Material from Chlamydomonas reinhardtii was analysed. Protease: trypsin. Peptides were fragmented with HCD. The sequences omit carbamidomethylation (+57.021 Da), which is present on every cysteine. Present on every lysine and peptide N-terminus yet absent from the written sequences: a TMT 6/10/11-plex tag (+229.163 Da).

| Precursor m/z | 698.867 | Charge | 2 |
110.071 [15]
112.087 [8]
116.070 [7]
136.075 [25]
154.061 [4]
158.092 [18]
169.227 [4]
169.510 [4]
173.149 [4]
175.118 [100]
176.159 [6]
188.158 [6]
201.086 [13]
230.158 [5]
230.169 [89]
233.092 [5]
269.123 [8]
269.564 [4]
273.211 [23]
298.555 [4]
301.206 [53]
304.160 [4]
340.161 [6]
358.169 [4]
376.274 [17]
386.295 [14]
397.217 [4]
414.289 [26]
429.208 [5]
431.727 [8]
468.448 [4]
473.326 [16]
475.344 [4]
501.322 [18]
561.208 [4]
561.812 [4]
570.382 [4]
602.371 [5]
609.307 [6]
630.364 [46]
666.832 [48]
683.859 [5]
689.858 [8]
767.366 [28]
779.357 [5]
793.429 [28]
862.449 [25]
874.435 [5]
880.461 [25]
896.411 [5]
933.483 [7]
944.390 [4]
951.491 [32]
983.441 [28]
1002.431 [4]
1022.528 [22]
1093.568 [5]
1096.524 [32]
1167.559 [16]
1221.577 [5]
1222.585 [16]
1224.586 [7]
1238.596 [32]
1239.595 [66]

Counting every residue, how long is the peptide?
Peptide length = 11 residues.

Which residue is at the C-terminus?
It is arginine (R).

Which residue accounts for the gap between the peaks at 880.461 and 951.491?
Spacing 71.030 -> alanine (A), residue mass 71.037.

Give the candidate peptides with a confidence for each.
ALSEYSAAAER, probability 0.99

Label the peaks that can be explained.
112.09 is R-NH3 immonium; 136.08 is Y immonium; 158.09 is y1-NH3; 175.12 is y1; 201.09 is int AE; 230.17 is cleaved tag; 273.21 is a1; 301.21 is b1; 304.16 is y2; 358.17 is y3-NH3; 386.30 is a2; 414.29 is b2; 429.21 is y4-NH3; 473.33 is a3; 501.32 is b3; 602.37 is a4; 630.36 is b4; 689.86 is prec-H2O++; 767.37 is y7; 793.43 is b5; 862.45 is b6-H2O; 880.46 is b6; 896.41 is y8; 933.48 is b7-H2O; 951.49 is b7; 983.44 is y9; 1022.53 is b8; 1093.57 is b9; 1096.52 is y10

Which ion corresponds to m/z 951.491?
The identity of the m/z 951.491 peak is b7: the first 7 residues (ALSEYSA), charge 1+.

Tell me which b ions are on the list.
b1, b2, b3, b4, b5, b6, b7, b8 and b9.